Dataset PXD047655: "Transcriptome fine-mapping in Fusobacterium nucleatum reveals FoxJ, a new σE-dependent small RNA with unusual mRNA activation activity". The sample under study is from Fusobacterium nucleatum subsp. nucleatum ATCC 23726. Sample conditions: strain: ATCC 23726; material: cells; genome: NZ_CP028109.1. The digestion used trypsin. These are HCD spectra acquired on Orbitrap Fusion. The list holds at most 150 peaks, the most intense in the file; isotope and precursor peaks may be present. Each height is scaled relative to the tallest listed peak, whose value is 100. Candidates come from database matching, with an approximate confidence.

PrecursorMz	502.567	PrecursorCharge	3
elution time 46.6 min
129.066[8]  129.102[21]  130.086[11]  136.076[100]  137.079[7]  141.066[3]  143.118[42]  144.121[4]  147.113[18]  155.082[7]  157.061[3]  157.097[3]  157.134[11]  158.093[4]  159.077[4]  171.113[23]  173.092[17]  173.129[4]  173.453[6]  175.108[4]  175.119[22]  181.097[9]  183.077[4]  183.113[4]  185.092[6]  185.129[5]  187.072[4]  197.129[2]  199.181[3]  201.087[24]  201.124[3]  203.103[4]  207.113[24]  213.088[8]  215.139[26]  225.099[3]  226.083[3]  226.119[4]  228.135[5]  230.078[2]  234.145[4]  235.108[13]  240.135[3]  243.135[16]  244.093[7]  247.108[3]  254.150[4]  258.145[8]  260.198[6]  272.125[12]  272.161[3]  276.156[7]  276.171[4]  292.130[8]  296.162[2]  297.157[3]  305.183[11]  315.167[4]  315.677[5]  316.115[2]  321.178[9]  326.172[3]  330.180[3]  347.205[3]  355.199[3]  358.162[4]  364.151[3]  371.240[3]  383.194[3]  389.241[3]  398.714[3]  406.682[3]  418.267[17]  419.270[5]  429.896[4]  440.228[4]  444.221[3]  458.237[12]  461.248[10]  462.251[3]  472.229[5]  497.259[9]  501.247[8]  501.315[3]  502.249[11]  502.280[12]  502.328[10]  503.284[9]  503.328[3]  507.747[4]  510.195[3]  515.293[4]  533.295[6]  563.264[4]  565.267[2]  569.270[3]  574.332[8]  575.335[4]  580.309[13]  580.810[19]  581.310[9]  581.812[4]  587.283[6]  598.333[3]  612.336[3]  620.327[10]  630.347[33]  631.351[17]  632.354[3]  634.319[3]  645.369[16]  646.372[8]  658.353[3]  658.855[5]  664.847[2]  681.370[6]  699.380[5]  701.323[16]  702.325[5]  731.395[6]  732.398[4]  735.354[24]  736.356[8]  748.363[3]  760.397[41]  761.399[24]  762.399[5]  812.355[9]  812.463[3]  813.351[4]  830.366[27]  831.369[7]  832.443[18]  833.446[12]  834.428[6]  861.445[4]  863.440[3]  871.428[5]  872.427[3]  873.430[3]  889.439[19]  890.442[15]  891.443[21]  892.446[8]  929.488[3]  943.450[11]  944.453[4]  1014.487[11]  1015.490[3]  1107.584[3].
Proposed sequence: GAYAEALENEHSSK, probability 99%
Matched intensity: 26%
Backbone bonds with an ion: 11 of 13
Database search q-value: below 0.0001
Source protein: Glutamyl-tRNA reductase (hemA, Q8R687)
Species: Fusobacterium nucleatum
Identified fragments: 147.11: y1, 234.15: y2, 321.18: y3, 458.24: y4, 587.28: y5, 701.32: y6, 830.37: y7, 943.45: y8, 472.23: y8^2, 1014.49: y9, 507.75: y9^2, 129.07: b2, 292.13: b3, 129.10: y1-18, 130.09: y1-17, 440.23: y4-18, 569.27: y5-18, 812.36: y7-18, 406.68: y7-18^2, 563.26: y10-18^2, 272.13: AEA internal, 364.15: YAE internal, 510.20: ENEH internal, 136.08: imm. Y, 137.08: imm. Y isotope, 702.33: y6 isotope, 813.35: y7-18 isotope, 831.37: y7 isotope, 944.45: y8 isotope, 1015.49: y9 isotope